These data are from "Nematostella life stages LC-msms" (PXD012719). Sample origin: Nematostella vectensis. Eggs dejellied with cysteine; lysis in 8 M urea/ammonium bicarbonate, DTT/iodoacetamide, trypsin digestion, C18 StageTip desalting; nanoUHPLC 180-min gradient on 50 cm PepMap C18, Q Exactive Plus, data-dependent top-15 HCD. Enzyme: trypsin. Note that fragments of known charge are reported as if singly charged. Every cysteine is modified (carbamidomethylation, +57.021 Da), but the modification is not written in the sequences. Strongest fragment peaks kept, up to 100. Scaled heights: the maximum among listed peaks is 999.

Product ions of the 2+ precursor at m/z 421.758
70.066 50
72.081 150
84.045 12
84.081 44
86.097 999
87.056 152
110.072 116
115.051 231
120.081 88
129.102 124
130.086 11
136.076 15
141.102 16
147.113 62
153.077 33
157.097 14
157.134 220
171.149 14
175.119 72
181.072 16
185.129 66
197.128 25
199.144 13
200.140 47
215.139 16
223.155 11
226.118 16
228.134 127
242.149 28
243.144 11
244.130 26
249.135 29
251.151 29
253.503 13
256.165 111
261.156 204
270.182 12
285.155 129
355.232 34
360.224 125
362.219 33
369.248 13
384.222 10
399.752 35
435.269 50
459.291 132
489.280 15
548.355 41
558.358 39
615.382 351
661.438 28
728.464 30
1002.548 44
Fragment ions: 72.081: immonium V, 84.081: immonium K-NH3, 86.097: immonium L/I, 87.056: a1, 115.051: b1, 129.102: y1-H2O, 130.086: y1-NH3, 147.113: y1, 157.097: int(GV), 171.149: int(VV-CO), 199.144: int(VV), 200.140: a2, 228.134: b2, 243.144: y2-H2O, 244.130: y2-NH3, 256.165: int(GVV), 261.156: y2, 270.182: int(LGV), 285.155: b3, 355.232: int(GVVV), 360.224: y3, 369.248: int(LGVV), 384.222: b4, 459.291: y4, 558.358: y5, 615.382: y6, 728.464: y7
Match: (+43.01)-ALGVVVNK
ID confidence: 85%
Not ruled out: something else, 15%
PTMs: carbamylation on the N-terminus; Backbone bonds with an ion: 7 of 7; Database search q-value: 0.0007; From protein: Large ribosomal subunit protein eL21 (NEMVEDRAFT_v1g237086, A7SBD1); Location: 71-78; Neutral mass: 841.501 Da; Stretches of unproven order: none